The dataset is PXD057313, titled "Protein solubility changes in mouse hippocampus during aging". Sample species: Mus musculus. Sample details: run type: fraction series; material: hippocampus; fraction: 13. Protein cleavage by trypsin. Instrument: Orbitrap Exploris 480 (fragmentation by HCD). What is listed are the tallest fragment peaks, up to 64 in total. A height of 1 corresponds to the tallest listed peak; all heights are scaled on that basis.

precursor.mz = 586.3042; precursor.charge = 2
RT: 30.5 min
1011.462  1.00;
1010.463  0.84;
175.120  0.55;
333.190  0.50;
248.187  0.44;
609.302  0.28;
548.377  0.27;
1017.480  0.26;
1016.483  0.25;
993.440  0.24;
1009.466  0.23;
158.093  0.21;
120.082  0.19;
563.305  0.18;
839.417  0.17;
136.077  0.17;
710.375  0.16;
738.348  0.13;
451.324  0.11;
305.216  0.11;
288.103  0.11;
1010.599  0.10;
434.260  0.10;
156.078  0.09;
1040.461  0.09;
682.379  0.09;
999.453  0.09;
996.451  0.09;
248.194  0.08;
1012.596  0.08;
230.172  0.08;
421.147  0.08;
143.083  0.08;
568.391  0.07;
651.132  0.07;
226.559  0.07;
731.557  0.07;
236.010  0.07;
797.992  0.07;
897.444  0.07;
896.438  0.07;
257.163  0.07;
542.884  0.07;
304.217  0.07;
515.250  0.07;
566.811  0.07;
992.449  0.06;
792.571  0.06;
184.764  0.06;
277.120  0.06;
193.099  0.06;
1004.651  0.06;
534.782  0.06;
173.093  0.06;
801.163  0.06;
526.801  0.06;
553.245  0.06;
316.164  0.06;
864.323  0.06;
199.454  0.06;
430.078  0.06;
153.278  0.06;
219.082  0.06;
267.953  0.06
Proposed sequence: (tmtpro)-EEFEGTR
Probability: 0.95
Modifications: a TMTpro tag on the N-terminus | Chemical formula: C44[13C]7H79N11[15N]2O18 | Calculated monoisotopic mass: 1170.5842 Da | Cleavages seen: 6 of 6 | Protein's organism: Mus musculus | Neutral mass: 1170.594 Da | Order not fixed by the main ion series: none
Fragment assignments:
1011.462  1.00 "unknown";
1010.463  0.84 "unknown";
175.120  0.55 "y1";
333.190  0.50 "y3";
248.187  0.44 "unknown";
609.302  0.28 "y5";
548.377  0.27 "unknown";
1017.480  0.26 "unknown";
1016.483  0.25 "unknown";
993.440  0.24 "unknown";
1009.466  0.23 "unknown";
158.093  0.21 "y1-NH3";
120.082  0.19 "Imm-F";
563.305  0.18 "b2";
839.417  0.17 "b4";
136.077  0.17 "unknown";
710.375  0.16 "b3";
738.348  0.13 "y6";
451.324  0.11 "unknown";
305.216  0.11 "whole tag";
288.103  0.11 "unknown";
1010.599  0.10 "unknown";
434.260  0.10 "b1";
156.078  0.09 "unknown";
1040.461  0.09 "unknown";
682.379  0.09 "a3";
999.453  0.09 "unknown";
996.451  0.09 "unknown";
248.194  0.08 "unknown";
1012.596  0.08 "unknown";
230.172  0.08 "unknown";
421.147  0.08 "unknown";
143.083  0.08 "unknown";
568.391  0.07 "unknown";
651.132  0.07 "unknown";
226.559  0.07 "unknown";
731.557  0.07 "unknown";
236.010  0.07 "unknown";
797.992  0.07 "unknown";
897.444  0.07 "b5 isotope";
896.438  0.07 "b5";
257.163  0.07 "unknown";
542.884  0.07 "unknown";
304.217  0.07 "unknown";
515.250  0.07 "unknown";
566.811  0.07 "unknown";
992.449  0.06 "unknown";
792.571  0.06 "unknown";
184.764  0.06 "unknown";
277.120  0.06 "unknown";
193.099  0.06 "unknown";
1004.651  0.06 "unknown";
534.782  0.06 "unknown";
173.093  0.06 "unknown";
801.163  0.06 "unknown";
526.801  0.06 "unknown";
553.245  0.06 "unknown";
316.164  0.06 "y3-NH3";
864.323  0.06 "unknown";
199.454  0.06 "unknown";
430.078  0.06 "unknown";
153.278  0.06 "unknown";
219.082  0.06 "unknown";
267.953  0.06 "unknown"